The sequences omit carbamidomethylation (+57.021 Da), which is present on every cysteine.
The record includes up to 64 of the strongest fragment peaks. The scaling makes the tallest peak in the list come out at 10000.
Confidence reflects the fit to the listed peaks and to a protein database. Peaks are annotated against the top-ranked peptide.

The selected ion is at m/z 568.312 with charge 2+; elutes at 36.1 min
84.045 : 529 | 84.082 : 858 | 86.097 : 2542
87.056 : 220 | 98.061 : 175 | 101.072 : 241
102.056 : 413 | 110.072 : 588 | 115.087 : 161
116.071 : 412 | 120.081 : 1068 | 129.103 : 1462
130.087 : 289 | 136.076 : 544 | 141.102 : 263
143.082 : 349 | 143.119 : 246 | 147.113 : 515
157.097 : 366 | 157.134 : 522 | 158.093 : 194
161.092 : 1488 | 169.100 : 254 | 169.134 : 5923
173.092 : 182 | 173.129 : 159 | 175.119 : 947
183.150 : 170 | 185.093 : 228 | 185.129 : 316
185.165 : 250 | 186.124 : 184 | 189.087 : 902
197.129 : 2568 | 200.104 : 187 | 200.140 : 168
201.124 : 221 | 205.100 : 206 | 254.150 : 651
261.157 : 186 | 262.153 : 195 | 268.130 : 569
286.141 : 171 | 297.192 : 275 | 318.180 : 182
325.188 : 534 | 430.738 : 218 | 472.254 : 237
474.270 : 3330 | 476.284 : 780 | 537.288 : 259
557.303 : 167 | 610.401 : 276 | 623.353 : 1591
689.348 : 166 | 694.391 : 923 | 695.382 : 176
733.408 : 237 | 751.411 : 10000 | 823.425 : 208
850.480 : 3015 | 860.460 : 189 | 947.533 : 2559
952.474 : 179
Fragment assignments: 751.411 = y7, 169.134 = int(PV-CO), 474.270 = y9^2, 850.480 = y8, 197.129 = int(PV), 947.533 = y9, 86.097 = imm. L/I, 623.353 = y5, 161.092 = a2, 129.103 = int(VG-CO), 120.081 = imm. F, 175.119 = y1, 694.391 = y6, 189.087 = b2, 476.284 = y4, 254.150 = int(PVG), 268.130 = b3-H2O, 325.188 = int(PVGA), 157.097 = int(VG), 472.254 = int(PVGAF), 733.408 = y7-H2O, 185.093 = int(SP), 201.124 = int(LS), 262.153 = y2, 158.093 = y1-NH3, 286.141 = b3, 173.129 = int(LS-CO)
Top candidate: TSPVGAFTLSR (0.99)
PTMs: none
Share of listed intensity explained: 80%
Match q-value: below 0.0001
Precursor neutral mass: 1134.609 Da

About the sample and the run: This sample is of Burkholderia sp. H5.7(2011) origin. Two Burkholderia strains isolated from uranium-contaminated soil were grown in microcosms with or without uranyl nitrate to study how they cope with uranium stress. Cell proteomes from treated and untreated cultures at day 1, the time of maximum uranium depletion, were compared by label-free shotgun proteomics alongside genome sequencing. Protein digestion was performed with trypsin. Instrument of acquisition: Q Exactive.